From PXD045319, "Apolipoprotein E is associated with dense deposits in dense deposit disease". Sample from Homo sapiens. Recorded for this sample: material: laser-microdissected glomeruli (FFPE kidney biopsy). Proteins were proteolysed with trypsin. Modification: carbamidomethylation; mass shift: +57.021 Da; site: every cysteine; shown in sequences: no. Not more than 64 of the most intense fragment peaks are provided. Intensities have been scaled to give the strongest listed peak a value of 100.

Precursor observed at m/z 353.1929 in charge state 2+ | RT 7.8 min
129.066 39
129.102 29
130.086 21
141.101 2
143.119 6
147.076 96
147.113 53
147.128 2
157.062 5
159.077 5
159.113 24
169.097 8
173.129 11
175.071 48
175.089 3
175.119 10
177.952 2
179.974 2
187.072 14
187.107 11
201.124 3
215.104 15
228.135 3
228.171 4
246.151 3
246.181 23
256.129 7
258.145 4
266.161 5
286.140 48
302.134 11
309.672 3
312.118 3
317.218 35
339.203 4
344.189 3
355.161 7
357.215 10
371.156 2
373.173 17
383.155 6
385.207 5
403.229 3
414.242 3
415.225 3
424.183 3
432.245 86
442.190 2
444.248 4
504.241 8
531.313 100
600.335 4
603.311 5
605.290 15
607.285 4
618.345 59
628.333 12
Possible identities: {"SSVDAVK": "high"}
Modifications: none
Formula: C29H52N8O12
Monoisotopic mass: 704.3705 Da
Precursor mass error: +1.1 ppm
Bond coverage: 6 of 6
Protein match: Collagen alpha-1(VI) chain (COL6A1, P12109)
Position in protein: 115-121
Species: Homo sapiens
Labelled peaks:
129.102,y1-H2O
130.086,y1-NH3
147.076,a2
147.113,y1
157.062,b2-H2O
159.077,internal DA-CO
159.113,internal SV-CO
169.097,internal SV-H2O
175.071,b2
187.072,internal DA
187.107,internal SV
215.104,internal VD
228.171,y2-H2O
246.181,y2
256.129,b3-H2O
266.161,y5²⁺
286.140,internal VDA
302.134,internal SVD
309.672,y6²⁺
317.218,y3
344.189,prec-H2O²⁺
371.156,b4-H2O
373.173,internal SVDA
385.207,internal VDAV
432.245,y4
442.190,b5-H2O
531.313,y5
600.335,y6-H2O
618.345,y6